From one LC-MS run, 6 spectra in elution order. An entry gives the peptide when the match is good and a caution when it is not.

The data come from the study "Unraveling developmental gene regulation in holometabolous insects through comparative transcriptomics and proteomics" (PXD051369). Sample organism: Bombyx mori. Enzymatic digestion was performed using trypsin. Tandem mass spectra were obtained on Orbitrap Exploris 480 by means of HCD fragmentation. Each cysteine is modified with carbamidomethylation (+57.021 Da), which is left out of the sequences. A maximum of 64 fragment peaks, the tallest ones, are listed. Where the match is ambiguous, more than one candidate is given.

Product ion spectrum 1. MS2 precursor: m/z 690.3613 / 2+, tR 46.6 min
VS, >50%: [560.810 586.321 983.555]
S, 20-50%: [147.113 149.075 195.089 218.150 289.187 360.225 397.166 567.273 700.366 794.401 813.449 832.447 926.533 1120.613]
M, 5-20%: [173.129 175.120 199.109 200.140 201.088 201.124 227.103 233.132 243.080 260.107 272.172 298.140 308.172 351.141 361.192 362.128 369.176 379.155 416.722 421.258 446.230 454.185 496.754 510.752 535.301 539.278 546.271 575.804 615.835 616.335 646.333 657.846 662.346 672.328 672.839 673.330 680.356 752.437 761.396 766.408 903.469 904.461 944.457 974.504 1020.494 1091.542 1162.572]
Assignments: [(147.113, "y_1"), (195.089, "internal-HG"), (199.109, "internal-PE-CO"), (200.140, "y_2-H2O"), (201.088, "internal-EA"), (201.124, "y_2-NH3"), (218.150, "y_2"), (227.103, "internal-PE"), (243.080, "b_2-NH3"), (260.107, "b_2"), (289.187, "y_3"), (298.140, "internal-PEA"), (308.172, "internal-HGL"), (360.225, "y_4"), (369.176, "internal-PEAA"), (379.155, "b_3-H2O"), (397.166, "b_3"), (421.258, "internal-HGLI"), (446.230, "b_8++"), (454.185, "b_4"), (510.752, "b_9++"), (539.278, "a_5"), (546.271, "b_10++"), (560.810, "y_11++"), (567.273, "b_5"), (586.321, "y_6"), (615.835, "y_12-H2O++"), (616.335, "y_12-H2O++ 13C"), (662.346, "b_6-H2O"), (680.356, "b_6"), (700.366, "y_7"), (766.408, "a_7"), (794.401, "b_7"), (813.449, "y_8"), (926.533, "y_9"), (983.555, "y_10"), (1020.494, "b_9"), (1091.542, "b_10"), (1120.613, "y_11"), (1162.572, "b_11")]
Putative peptide: MQHGLINPEAAAK
Confidence: 0.99
Not ruled out: none

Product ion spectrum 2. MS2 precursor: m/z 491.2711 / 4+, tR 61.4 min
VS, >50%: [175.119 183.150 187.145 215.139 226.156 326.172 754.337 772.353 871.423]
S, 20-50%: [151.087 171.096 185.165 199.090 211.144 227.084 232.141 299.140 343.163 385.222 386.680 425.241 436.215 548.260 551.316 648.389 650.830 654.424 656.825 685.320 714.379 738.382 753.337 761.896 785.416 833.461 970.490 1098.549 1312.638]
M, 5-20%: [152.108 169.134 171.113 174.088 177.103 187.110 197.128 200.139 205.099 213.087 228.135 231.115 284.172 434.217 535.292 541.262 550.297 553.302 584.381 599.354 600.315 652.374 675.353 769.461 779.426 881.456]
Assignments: [(175.119, "y_1"), (183.150, "internal-PI-CO"), (187.145, "a_2"), (197.128, "b_2-H2O"), (200.139, "internal-VQ-CO"), (211.144, "internal-PI"), (215.139, "b_2"), (226.156, "internal-PK"), (228.135, "internal-VQ"), (326.172, "internal-PID"), (343.163, "y_5++"), (386.680, "y_6++"), (425.241, "internal-PIDV"), (434.217, "y_3"), (436.215, "y_7++"), (541.262, "y_9-NH3++"), (548.260, "y_4"), (551.316, "internal-PKPID"), (553.302, "internal-PIDVQ"), (656.825, "y_11++"), (685.320, "y_5"), (754.337, "y_6-H2O"), (761.896, "y_13++"), (772.353, "y_6"), (871.423, "y_7"), (970.490, "y_8"), (1098.549, "y_9"), (1312.638, "y_11")]
Putative peptide: ITPKPIDVQVVSHNMQR
Confidence: 0.99
Not ruled out: none

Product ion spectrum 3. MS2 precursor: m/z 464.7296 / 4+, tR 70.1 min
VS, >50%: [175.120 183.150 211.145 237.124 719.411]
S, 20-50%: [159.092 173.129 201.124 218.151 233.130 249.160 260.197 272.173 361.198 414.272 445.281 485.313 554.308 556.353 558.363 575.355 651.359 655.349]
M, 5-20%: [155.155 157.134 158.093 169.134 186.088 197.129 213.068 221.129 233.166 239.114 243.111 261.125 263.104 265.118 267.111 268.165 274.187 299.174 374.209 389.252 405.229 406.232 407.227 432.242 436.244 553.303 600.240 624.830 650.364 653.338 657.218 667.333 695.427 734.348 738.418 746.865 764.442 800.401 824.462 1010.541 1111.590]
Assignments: [(159.092, "immonium W"), (173.129, "a_2"), (201.124, "b_2"), (260.197, "y_2"), (445.281, "y_5"), (558.363, "y_6"), (624.830, "y_11++"), (695.427, "y_7"), (746.865, "y_13++"), (824.462, "y_8"), (1010.541, "y_9"), (1111.590, "y_10")]
Putative peptide: VTYDEHTWEHIGGALK
Confidence: 0.99
Not ruled out: none

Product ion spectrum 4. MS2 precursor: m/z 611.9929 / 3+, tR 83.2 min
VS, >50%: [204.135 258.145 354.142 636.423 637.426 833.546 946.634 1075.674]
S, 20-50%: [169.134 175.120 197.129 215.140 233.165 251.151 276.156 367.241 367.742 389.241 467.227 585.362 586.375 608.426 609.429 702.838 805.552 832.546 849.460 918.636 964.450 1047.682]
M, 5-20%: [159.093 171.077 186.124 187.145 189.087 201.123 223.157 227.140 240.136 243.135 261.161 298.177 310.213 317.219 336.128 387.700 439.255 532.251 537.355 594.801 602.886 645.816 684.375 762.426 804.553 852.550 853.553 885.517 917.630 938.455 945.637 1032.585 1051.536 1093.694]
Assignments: [(186.124, "y_2-H2O"), (189.087, "a_2"), (204.135, "y_2"), (317.219, "y_3"), (336.128, "b_3-H2O"), (354.142, "b_3"), (467.227, "b_4"), (532.251, "b_9++"), (645.816, "b_11++"), (684.375, "y_12++"), (702.838, "b_12++"), (885.517, "y_8"), (1032.585, "y_9")]
Putative peptide: SEHLPTHFNLNNLIGK
Confidence: 0.99
Not ruled out: none

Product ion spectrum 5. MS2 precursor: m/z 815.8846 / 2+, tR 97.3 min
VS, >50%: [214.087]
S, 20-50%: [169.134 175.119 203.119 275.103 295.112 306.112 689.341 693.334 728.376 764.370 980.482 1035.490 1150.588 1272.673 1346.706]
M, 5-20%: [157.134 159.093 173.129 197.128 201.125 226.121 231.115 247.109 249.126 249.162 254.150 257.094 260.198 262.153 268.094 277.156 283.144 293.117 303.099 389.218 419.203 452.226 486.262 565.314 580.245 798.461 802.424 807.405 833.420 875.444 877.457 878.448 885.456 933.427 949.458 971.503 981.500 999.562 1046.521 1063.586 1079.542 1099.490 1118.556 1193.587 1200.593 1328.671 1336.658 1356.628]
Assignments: [(260.198, "y_2"), (295.112, "b_2"), (1063.586, "y_9"), (1272.673, "y_12-CH4SO"), (1336.658, "y_12")]
Putative peptide: FM[Oxidation]SDASEVM[Oxidation]DLLLK
Confidence: 0.60
Not ruled out: none

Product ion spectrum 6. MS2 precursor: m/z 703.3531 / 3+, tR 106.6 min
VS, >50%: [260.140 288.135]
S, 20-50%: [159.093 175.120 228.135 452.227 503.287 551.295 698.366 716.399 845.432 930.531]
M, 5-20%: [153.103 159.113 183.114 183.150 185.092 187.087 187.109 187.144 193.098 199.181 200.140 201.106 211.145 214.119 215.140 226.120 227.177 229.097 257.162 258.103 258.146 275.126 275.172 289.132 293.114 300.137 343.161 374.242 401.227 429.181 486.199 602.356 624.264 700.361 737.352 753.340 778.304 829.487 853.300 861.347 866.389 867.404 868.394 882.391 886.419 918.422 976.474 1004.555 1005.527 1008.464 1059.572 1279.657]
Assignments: [(159.093, "immonium W"), (257.162, "y_2-H2O"), (258.146, "y_2-NH3"), (260.140, "a_2"), (275.172, "y_2"), (288.135, "b_2"), (300.137, "internal-PMA"), (343.161, "internal-NVE"), (374.242, "y_3"), (401.227, "b_3"), (429.181, "internal-PMAE"), (503.287, "y_4"), (602.356, "y_5"), (700.361, "b_6"), (716.399, "y_6"), (829.487, "y_7"), (868.394, "b_8-H2O"), (886.419, "b_8"), (930.531, "y_8"), (1059.572, "y_9"), (1279.657, "y_11")]
Putative peptide: TWLPMAEGYETLNVEVQK
Confidence: 0.99
Not ruled out: none